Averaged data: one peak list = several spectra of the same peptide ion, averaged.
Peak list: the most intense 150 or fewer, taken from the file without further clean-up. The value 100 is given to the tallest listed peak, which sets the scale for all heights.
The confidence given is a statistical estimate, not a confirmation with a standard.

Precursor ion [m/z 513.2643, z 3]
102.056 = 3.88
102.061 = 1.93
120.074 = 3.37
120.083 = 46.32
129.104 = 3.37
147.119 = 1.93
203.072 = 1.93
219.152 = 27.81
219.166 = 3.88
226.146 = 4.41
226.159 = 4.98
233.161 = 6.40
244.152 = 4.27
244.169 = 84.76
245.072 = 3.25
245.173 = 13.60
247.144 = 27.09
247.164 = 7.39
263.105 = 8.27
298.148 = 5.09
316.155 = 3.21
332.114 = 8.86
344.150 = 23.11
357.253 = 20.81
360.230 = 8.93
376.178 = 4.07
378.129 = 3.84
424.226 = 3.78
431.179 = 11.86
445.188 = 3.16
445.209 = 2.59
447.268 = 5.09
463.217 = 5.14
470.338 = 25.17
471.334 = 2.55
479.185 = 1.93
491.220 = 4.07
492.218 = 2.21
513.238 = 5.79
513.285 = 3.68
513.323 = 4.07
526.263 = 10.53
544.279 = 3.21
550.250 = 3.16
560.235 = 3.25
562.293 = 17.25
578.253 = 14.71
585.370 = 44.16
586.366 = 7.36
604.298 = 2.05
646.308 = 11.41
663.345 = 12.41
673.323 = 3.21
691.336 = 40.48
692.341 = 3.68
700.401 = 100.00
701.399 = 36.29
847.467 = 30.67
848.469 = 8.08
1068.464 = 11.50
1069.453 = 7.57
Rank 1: VFISDEFDDLLPK
Confidence: 99%
Close rivals: none found
Order not shown by the fragments: V1-F2, P12-K13
Matched peaks:
* 244.169 = y2
* 357.253 = y3
* 470.338 = y4
* 585.370 = y5
* 700.401 = y6
* 847.467 = y7
* 424.226 = y7^2
* 247.144 = b2
* 360.230 = b3
* 447.268 = b4
* 562.293 = b5
* 691.336 = b6
* 1068.464 = b9
* 129.104 = y1-H2O
* 226.159 = y2-H2O
* 544.279 = b5-H2O
* 673.323 = b6-H2O
* 219.152 = a2
* 663.345 = a6
* 203.072 = int. SD
* 263.105 = int. FD
* 316.155 = int. ISD
* 332.114 = int. SDE
* 344.150 = int. DDL
* 378.129 = int. FDD
* 463.217 = int. FISD
* 479.185 = int. SDEF
* 491.220 = int. FDDL
* 102.056 = imm. E
* 120.083 = imm. F
* 245.173 = y2 M+1
* 471.334 = y4 M+1
* 492.218 = int. FDDL M+1
* 586.366 = y5 M+1
* 692.341 = b6 M+1
* 701.399 = y6 M+1
* 848.469 = y7 M+1
* 1069.453 = b9 M+1

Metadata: Sample species: Zea mays. How were the ions fragmented? By CID.